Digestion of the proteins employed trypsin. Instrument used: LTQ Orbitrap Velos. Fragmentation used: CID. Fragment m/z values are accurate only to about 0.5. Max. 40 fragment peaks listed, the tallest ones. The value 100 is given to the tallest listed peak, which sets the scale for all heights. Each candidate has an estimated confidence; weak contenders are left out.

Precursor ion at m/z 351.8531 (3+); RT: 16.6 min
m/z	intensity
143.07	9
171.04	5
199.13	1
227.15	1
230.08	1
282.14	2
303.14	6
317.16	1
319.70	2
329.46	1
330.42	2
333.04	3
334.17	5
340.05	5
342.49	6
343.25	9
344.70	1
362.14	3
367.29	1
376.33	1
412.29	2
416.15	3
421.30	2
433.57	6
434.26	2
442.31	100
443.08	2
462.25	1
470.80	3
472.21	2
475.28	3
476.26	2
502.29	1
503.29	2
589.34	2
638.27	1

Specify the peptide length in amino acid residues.
It contains 9 residues.

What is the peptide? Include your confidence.
GISHDQIQR
Confidence in the match: 85%

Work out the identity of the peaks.
a2+ 143.07, b2+ 171.04, y2+ 303.14, y8+++ 333.04, y3+ 416.15, y7++ 442.31